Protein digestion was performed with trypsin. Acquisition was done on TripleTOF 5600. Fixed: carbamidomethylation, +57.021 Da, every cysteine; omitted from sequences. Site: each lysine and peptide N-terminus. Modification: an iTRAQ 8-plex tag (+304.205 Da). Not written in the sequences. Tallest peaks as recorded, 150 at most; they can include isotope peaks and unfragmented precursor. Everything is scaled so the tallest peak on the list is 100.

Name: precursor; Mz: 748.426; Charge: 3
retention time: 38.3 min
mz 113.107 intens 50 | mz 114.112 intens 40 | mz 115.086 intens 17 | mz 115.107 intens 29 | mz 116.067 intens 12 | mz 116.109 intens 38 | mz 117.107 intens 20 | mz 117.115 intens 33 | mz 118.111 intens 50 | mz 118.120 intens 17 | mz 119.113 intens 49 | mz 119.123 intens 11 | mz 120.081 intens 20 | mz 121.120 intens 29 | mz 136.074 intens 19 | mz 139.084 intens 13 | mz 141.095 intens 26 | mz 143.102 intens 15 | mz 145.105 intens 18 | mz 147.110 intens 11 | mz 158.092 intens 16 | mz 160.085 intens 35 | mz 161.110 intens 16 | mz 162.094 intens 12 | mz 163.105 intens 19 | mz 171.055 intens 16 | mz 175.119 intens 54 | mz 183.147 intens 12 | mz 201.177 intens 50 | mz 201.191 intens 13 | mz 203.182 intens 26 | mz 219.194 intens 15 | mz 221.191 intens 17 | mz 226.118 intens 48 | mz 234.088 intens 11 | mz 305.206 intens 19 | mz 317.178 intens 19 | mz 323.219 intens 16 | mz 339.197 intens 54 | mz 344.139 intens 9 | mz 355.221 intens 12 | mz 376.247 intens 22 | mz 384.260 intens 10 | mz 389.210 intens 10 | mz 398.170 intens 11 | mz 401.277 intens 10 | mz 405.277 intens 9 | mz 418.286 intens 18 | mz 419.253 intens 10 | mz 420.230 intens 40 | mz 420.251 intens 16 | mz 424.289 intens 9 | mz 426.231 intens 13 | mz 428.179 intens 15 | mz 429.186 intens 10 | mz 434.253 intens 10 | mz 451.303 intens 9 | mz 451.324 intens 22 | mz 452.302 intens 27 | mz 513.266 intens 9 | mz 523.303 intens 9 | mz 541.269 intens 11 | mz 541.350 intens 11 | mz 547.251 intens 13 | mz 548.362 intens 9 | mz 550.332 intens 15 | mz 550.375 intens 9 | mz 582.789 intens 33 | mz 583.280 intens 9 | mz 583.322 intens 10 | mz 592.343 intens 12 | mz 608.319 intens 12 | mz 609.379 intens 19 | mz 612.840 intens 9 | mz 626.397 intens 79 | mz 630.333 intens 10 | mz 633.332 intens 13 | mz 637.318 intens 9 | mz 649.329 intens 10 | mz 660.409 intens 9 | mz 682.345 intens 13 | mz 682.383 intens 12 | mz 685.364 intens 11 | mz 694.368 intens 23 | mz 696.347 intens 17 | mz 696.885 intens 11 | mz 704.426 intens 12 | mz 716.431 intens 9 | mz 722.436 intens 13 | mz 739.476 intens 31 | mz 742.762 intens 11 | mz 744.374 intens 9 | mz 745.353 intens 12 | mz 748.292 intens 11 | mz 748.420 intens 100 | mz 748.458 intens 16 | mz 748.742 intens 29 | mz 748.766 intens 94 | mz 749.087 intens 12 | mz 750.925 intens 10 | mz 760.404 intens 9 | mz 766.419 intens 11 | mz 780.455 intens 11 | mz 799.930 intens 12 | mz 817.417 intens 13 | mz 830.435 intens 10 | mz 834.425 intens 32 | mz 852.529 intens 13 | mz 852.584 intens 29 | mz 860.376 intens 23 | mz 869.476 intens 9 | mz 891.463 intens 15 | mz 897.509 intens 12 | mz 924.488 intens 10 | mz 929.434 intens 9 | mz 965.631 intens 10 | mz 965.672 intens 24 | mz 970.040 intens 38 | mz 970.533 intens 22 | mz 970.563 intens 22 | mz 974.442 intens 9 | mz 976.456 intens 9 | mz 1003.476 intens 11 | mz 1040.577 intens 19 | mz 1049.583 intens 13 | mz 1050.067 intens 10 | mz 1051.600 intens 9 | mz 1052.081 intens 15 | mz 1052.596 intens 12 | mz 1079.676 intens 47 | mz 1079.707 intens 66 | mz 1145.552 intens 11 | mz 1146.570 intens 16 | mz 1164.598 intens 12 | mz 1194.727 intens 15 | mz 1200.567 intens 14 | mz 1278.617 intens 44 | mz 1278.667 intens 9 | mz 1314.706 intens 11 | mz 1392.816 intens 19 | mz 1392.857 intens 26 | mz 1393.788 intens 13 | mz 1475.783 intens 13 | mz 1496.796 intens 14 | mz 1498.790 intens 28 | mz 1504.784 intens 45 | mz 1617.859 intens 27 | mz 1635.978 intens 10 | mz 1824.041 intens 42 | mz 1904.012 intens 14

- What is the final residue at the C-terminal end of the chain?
  Arginine (R).

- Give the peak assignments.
  reporter 113.11
reporter 114.11
reporter 115.11
reporter 116.11
reporter 117.11
reporter 117.12
reporter 118.11
reporter 118.12
reporter 119.11
reporter 119.12
reporter 121.12
y1-NH3 158.09
y1 175.12
y3-NH3 384.26
b5(2+) 426.23
int(PTDN) 428.18
b8(2+) 582.79
b3 608.32
y5-NH3 609.38
y5 626.40
b10(2+) 696.35
y6 739.48
prec-NH3(3+) 742.76
b11-NH3(2+) 744.37
b5-NH3 834.43
y8 965.63
b15-NH3(2+) 970.04
y9 1079.71
b8-H2O 1146.57
b8 1164.60
y10 1194.73
b9 1278.62
y12 1392.82
b11 1504.78
b12 1617.86
y14 1635.98
y16 1824.04

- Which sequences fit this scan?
  1. DSTSRPTDNILIPQLIR | 0.99

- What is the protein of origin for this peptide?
  Translocation protein SEC63 homolog (Sec63, Q8VHE0), residues 263 to 279.

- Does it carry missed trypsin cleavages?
  No.

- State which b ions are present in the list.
  b3, b5, b8, b9, b10, b11 and b12.